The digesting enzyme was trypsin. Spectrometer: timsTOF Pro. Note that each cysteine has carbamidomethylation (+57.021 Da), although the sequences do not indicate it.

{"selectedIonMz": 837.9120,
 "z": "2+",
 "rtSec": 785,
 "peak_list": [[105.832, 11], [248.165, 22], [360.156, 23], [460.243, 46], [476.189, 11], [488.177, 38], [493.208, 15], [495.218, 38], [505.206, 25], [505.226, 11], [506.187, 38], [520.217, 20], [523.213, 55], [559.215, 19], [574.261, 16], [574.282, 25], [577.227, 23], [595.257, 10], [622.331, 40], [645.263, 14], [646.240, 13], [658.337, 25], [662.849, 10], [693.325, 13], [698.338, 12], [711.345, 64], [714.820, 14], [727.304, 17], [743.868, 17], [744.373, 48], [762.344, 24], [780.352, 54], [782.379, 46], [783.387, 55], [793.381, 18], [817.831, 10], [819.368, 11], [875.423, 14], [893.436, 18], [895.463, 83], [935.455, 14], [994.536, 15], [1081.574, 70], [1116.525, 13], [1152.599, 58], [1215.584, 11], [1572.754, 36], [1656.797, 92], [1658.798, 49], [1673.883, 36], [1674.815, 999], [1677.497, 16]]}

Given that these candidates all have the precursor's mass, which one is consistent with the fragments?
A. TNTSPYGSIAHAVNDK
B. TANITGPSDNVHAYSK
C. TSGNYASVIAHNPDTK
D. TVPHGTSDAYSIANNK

C, i.e. TSGNYASVIAHNPDTK. The b and y ion matches total 0 for A, 0 for B, 15 for C and 0 for D.

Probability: 99%
Matched peaks: 360.156 = b4; 460.243 = y4; 495.218 = a5; 505.206 = b5-18; 506.187 = b5-17; 523.213 = b5; 574.282 = y5; 577.227 = b6-17; 658.337 = y12^2; 693.325 = y6-18; 711.345 = y6; 743.868 = y14^2; 762.344 = b8-18; 780.352 = b8; 782.379 = y7; 875.423 = b9-18; 893.436 = b9; 895.463 = y8; 994.536 = y9; 1081.574 = y10; 1152.599 = y11; 1215.584 = b12; 1674.815 = precursor